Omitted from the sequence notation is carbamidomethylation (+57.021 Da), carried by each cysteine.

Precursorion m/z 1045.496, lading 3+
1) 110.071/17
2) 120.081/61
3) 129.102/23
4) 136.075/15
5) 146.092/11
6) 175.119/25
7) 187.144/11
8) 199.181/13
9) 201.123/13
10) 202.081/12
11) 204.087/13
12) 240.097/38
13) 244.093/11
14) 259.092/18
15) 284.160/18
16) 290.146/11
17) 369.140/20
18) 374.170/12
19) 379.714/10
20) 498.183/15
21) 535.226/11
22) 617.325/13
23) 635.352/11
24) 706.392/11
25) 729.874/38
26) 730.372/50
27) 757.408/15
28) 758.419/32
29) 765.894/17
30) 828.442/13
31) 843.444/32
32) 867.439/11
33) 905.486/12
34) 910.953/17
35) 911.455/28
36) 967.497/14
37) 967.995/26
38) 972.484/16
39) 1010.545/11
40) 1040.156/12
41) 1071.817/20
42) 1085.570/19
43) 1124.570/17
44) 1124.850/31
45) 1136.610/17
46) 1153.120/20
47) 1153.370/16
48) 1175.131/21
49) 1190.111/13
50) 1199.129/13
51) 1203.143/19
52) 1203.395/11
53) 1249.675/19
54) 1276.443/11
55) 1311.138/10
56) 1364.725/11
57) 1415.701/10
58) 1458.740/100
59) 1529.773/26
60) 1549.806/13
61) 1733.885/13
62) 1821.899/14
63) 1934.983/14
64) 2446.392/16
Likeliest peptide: QQEEENEGGSILSGFAPEFLEHAFVVDR (very likely)
Mods: none
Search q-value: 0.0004
Taxon: Glycine max
Precursor neutral mass: 3133.466 Da
Stretches of unproven order: Q1-E7, G8-I11, G14-F15, P17-F19, F24-V26
Ions assigned:
1) 110.071/17 = imm. H
2) 120.081/61 = imm. F
3) 129.102/23 = n/a
4) 136.075/15 = n/a
5) 146.092/11 = n/a
6) 175.119/25 = y1
7) 187.144/11 = n/a
8) 199.181/13 = n/a
9) 201.123/13 = internal SI
10) 202.081/12 = internal GGS
11) 204.087/13 = n/a
12) 240.097/38 = b2-NH3
13) 244.093/11 = internal EN
14) 259.092/18 = internal EE
15) 284.160/18 = n/a
16) 290.146/11 = y2
17) 369.140/20 = b3-NH3
18) 374.170/12 = internal PEF
19) 379.714/10 = n/a
20) 498.183/15 = b4-NH3
21) 535.226/11 = n/a
22) 617.325/13 = n/a
23) 635.352/11 = y5
24) 706.392/11 = y6
25) 729.874/38 = y12++
26) 730.372/50 = y12++ 13C
27) 757.408/15 = n/a
28) 758.419/32 = n/a
29) 765.894/17 = n/a
30) 828.442/13 = n/a
31) 843.444/32 = y7
32) 867.439/11 = y15++
33) 905.486/12 = n/a
34) 910.953/17 = y16++
35) 911.455/28 = y16++ 13C
36) 967.497/14 = y17++
37) 967.995/26 = y17++ 13C
38) 972.484/16 = y8
39) 1010.545/11 = n/a
40) 1040.156/12 = n/a
41) 1071.817/20 = n/a
42) 1085.570/19 = y9
43) 1124.570/17 = y21++
44) 1124.850/31 = n/a
45) 1136.610/17 = n/a
46) 1153.120/20 = n/a
47) 1153.370/16 = n/a
48) 1175.131/21 = n/a
49) 1190.111/13 = n/a
50) 1199.129/13 = n/a
51) 1203.143/19 = n/a
52) 1203.395/11 = n/a
53) 1249.675/19 = n/a
54) 1276.443/11 = n/a
55) 1311.138/10 = n/a
56) 1364.725/11 = n/a
57) 1415.701/10 = n/a
58) 1458.740/100 = y12
59) 1529.773/26 = y13
60) 1549.806/13 = n/a
61) 1733.885/13 = y15
62) 1821.899/14 = n/a
63) 1934.983/14 = n/a
64) 2446.392/16 = n/a

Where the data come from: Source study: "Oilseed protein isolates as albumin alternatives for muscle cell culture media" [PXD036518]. Recorded for this sample: organism: Glycine max; material: soybean protein isolate; extract: alkaline extraction, acid precipitation, soluble at pH 7.2, ultrafiltration 3 kDa. Protease: trypsin. Which instrument and fragmentation? Orbitrap Exploris 480 and HCD.